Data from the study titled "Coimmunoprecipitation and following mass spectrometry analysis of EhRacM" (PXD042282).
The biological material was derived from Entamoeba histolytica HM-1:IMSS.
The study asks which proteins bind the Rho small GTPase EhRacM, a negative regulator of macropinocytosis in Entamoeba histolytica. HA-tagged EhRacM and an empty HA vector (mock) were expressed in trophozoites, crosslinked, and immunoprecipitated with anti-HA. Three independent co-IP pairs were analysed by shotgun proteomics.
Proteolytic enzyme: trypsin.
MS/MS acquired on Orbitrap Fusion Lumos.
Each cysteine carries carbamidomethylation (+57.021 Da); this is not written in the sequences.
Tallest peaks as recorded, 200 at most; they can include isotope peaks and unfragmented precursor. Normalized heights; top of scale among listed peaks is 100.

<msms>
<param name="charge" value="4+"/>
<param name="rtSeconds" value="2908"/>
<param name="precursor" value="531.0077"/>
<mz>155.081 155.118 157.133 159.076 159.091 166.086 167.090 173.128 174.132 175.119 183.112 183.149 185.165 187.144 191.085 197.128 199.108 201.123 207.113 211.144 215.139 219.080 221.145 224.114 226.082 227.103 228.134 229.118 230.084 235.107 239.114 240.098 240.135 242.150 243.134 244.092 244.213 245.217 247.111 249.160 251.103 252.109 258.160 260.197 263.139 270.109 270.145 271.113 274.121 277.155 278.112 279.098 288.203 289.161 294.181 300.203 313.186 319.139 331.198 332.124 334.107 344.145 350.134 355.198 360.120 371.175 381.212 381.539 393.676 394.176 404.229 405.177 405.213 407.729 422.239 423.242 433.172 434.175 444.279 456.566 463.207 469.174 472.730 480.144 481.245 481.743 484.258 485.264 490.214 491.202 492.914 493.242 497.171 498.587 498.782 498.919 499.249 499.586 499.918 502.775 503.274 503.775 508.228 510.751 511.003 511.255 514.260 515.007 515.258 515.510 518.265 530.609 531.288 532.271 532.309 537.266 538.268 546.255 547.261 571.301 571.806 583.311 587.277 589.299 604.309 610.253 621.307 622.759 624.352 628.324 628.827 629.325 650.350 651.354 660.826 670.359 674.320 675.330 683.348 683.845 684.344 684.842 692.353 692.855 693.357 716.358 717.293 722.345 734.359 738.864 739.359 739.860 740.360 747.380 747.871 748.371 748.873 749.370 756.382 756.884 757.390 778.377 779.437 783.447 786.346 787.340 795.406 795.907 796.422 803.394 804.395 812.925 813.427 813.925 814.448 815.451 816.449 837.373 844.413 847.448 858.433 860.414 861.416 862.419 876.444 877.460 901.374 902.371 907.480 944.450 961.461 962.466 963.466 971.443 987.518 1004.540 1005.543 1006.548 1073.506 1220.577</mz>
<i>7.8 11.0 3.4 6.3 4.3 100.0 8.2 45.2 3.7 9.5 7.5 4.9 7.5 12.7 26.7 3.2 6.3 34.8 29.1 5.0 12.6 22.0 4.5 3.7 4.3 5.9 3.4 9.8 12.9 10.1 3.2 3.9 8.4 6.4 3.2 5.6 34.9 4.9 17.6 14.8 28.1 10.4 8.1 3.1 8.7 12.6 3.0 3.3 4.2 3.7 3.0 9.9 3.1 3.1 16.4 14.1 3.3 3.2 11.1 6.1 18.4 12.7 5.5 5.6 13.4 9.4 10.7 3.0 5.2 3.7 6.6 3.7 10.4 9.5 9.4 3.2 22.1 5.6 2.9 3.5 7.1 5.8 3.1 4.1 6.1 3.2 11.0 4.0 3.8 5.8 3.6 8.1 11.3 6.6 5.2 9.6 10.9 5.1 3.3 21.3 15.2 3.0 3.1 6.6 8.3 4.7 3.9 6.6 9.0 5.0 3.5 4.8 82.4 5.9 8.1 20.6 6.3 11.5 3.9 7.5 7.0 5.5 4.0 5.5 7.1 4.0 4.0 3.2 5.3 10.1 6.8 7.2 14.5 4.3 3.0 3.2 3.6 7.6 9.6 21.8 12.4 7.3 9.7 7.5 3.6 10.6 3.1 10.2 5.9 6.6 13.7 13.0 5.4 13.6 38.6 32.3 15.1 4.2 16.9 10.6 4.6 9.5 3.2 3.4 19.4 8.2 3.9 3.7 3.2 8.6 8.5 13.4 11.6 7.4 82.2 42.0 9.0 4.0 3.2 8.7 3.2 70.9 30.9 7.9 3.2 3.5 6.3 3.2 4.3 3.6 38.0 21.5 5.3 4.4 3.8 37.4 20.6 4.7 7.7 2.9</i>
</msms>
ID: M(+15.99)ADYLQQNHPEKLDQFK
Conf.: 99%
Formula: C93H141N25O30S
Mass error: +0.9 ppm
Share of listed intensity explained: 32%
Bond coverage: 13 of 16
Species: Entamoeba histolytica
Stretches of unproven order: M1-A2, E11-K12, F16-K17
Peaks accounted for: [(747.871, "y(12)-NH3 2+"), (1004.540, "y(8)"), (748.371, "y(12)-NH3 2+ isotope"), (191.085, "a(2)"), (433.172, "b(4)-CH4SO"), (219.080, "b(2)"), (683.845, "y(11)-NH3 2+"), (502.775, "y(8) 2+"), (537.266, "y(4)"), (1005.543, "y(8) isotope"), (334.107, "b(3)"), (756.382, "y(12) 2+"), (294.181, "y(2)"), (503.274, "y(8) 2+ isotope"), (748.873, "y(12)-NH3 2+ 2nd isotope"), (650.350, "y(5)"), (747.380, "y(12)-H2O 2+"), (812.925, "y(13) 2+"), (270.109, "b(3)-CH4SO"), (684.344, "y(11)-NH3 2+ isotope"), (813.427, "y(13) 2+ isotope"), (546.255, "b(5)-CH4SO"), (497.171, "b(4)"), (381.212, "y(6)-NH3 2+"), (756.884, "y(12) 2+ isotope"), (405.213, "y(3)-NH3"), (628.324, "y(10) 2+"), (692.353, "y(11) 2+"), (683.348, "y(11)-H2O 2+"), (422.239, "y(3)"), (515.258, "p-CH4SO 4+ isotope"), (155.081, "b(2)-CH4SO"), (571.301, "y(9) 2+"), (692.855, "y(11) 2+ isotope"), (813.925, "y(13) 2+ 2nd isotope"), (684.842, "y(11)-NH3 2+ 2nd isotope"), (629.325, "y(10) 2+ 2nd isotope"), (571.806, "y(9) 2+ isotope"), (628.827, "y(10) 2+ isotope"), (404.229, "y(3)-H2O"), (515.007, "p-CH4SO 4+"), (538.268, "y(4) isotope"), (469.174, "a(4)"), (434.175, "b(4)-CH4SO isotope"), (355.198, "int(PEK)"), (583.311, "int(PEKLD)"), (350.134, "int(ADY)"), (515.510, "p-CH4SO 4+ 2nd isotope"), (1006.548, "y(8) 2nd isotope"), (757.390, "y(12) 2+ 2nd isotope"), (651.354, "y(5) isotope"), (907.480, "y(7)"), (749.370, "y(12)-NH3 2+ 3rd isotope"), (610.253, "b(5)"), (547.261, "b(5)-CH4SO isotope"), (987.518, "y(8)-NH3"), (277.155, "y(2)-NH3"), (693.357, "y(11) 2+ 2nd isotope"), (271.113, "b(3)-CH4SO isotope"), (423.242, "y(3) isotope"), (508.228, "int(QQNH)"), (503.775, "y(8) 2+ 2nd isotope")]